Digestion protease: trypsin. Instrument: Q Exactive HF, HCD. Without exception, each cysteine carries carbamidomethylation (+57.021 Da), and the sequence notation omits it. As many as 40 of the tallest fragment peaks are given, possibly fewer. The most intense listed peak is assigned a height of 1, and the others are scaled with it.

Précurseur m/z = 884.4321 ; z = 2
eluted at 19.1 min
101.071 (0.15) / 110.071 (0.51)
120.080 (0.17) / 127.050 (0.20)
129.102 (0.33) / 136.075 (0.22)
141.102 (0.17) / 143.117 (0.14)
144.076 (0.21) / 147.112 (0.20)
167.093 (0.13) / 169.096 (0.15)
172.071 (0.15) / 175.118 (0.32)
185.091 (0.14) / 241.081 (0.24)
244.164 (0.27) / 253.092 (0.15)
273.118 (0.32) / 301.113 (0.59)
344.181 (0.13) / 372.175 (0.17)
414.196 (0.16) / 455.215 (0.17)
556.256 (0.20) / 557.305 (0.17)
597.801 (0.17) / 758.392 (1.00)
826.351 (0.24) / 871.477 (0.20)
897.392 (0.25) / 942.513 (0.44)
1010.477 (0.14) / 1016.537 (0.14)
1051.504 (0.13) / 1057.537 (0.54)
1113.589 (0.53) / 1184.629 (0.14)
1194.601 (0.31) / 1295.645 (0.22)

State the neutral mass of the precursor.
1766.850 Da. Working: subtract the proton mass 1.00728 from the m/z, then multiply by 2.

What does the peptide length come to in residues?
Residues: 15.

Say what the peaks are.
175.118 y1+, 758.392 y6+, 871.477 y7+, 942.513 y8+, 1057.537 y9+, 1194.601 y10+, 597.801 y10++, 1295.645 y11+, 372.175 b3+, 826.351 b7+, 897.392 b8+, 1010.477 b9+, 241.081 b2-H2O+, 455.215 b4-H2O+, 556.256 b5-H2O+, 344.181 a3+, 141.102 internal PA-CO, 169.096 internal PA, 253.092 internal HD, 101.071 Q immonium, 110.071 H immonium

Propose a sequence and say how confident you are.
1. [Acetyl]-TDLTTHDALPAWQTR - almost certain

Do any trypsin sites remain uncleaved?
Zero.

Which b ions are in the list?
b3, b7, b8 and b9.